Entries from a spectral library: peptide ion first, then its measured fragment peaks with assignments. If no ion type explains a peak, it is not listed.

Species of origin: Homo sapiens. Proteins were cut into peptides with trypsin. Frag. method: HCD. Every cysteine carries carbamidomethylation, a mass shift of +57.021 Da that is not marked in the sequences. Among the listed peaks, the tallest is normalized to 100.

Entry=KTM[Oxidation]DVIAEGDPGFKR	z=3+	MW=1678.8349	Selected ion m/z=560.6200
|Ion m/z|Intensity (%)|assignment|
|:-:|:-:|:-:|
|102.055|28|imm(E)|
|120.081|17|imm(F)|
|175.119|47|y1|
|258.108|7|int(AEG)|
|302.681|59|y5²⁺|
|362.136|9|int(M[Oxidation]DV)|
|364.116|7|int(TM[Oxidation]D)|
|450.281|8|y3|
|507.305|37|y4|
|527.279|7|b5-CH4SO|
|591.280|19|b5|
|604.356|100|y5|
|640.367|6|b6-CH4SO|
|701.365|7|y6-H2O|
|704.364|12|b6|
Estimated probability: 99%

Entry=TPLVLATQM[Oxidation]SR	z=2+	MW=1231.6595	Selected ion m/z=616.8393
|Ion m/z|Intensity (%)|assignment|
|:-:|:-:|:-:|
|101.071|8|imm(Q)|
|112.087|8|imm(R-NH3)|
|171.113|29|a2|
|175.119|30|y1|
|199.108|33|b2|
|294.181|18|b3-H2O|
|310.213|21|int(PLV)|
|312.192|82|b3|
|383.266|18|a4|
|411.260|34|b4|
|423.296|6|int(PLVL)|
|524.344|7|b5|
|537.245|10|y4|
|566.313|7|y10²⁺|
|574.295|19|y5-CH4SO|
|638.294|26|y5|
|645.332|45|y6-CH4SO|
|709.330|72|y6|
|758.415|92|y7-CH4SO|
|822.414|100|y7|
|857.484|49|y8-CH4SO|
|921.483|49|y8|
|970.567|27|y9-CH4SO|
|1034.567|26|y9|
Estimated probability: 99%

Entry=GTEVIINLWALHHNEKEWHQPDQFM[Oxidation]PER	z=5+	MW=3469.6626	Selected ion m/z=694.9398
|Ion m/z|Intensity (%)|assignment|
|:-:|:-:|:-:|
|131.081|55|a2|
|141.066|68|b2-H2O|
|159.076|56|b2|
|159.092|64|imm(W)|
|175.119|29|y1|
|185.165|40|int(VI-CO)|
|199.181|42|int(II-CO)|
|200.140|32|int(IN-CO)|
|201.124|66|int(EV-CO)|
|203.103|11|int(TE-CO)|
|211.108|10|int(EV-H2O)|
|213.160|25|int(VI)|
|227.176|20|int(II)|
|228.134|52|int(IN)|
|229.118|43|int(EV)|
|231.098|12|int(TE)|
|251.150|9|int(LH)|
|266.125|9|int(HQ)|
|270.109|83|b3-H2O|
|288.119|44|b3|
|341.219|37|int(IIN)|
|342.203|11|int(EVI)|
|369.177|9|b4-H2O|
|384.188|9|y3-NH3|
|387.187|22|b4|
|401.215|57|y3|
|484.250|9|y4-CH4SO|
|485.252|19|int(NLWA)|
|518.232|10|y8²⁺|
|573.257|10|y9-H2O²⁺|
|650.789|10|y10²⁺|
|759.378|19|y6-CH4SO|
|823.377|16|y6|
|872.398|11|y13²⁺|
|877.738|14|y20³⁺|
|878.071|28|y20³⁺ 13C|
|953.441|16|y22³⁺|
|971.459|100|y8-CH4SO|
|991.141|11|y23³⁺|
|1030.471|17|y16-CH4SO²⁺|
|1035.458|95|y8|
|1062.473|20|y16²⁺|
|1099.513|31|y9-CH4SO|
|1131.001|10|y17²⁺|
|1163.515|22|y9|
Estimated probability: 99%

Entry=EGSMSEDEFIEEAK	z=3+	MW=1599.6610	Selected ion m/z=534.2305
|Ion m/z|Intensity (%)|assignment|
|:-:|:-:|:-:|
|120.082|100|imm(F)|
|129.103|36|y1-H2O|
|130.087|19|y1-NH3|
|147.113|28|y1|
|169.062|8|b2-H2O|
|189.088|9|int(SE-CO)|
|199.072|14|int(SE-H2O)|
|200.140|12|y2-H2O|
|201.070|5|int(SM-H2O)|
|201.124|5|y2-NH3|
|215.140|10|int(IE-CO)|
|217.083|23|int(SE)|
|218.151|57|y2|
|219.080|6|int(SM)|
|227.067|11|int(ED-H2O)|
|233.166|24|int(FI-CO)|
|241.083|10|int(EE-H2O)|
|243.135|15|int(IE)|
|245.078|29|int(ED)|
|256.094|20|b3-H2O|
|259.092|9|int(EE)|
|261.161|7|int(FI)|
|274.104|13|b3|
|314.101|5|int(SED-H2O)|
|329.183|34|y3-H2O|
|330.134|5|int(EEA)|
|332.110|13|int(SED)|
|347.194|16|y3|
|372.178|8|int(IEE)|
|387.135|9|b4-H2O|
|443.217|5|int(IEEA)|
|458.227|43|y4-H2O|
|474.167|11|b5-H2O|
|476.237|65|y4|
|589.322|71|y5|
|736.389|44|y6|
|865.438|5|y7|
Estimated probability: 99%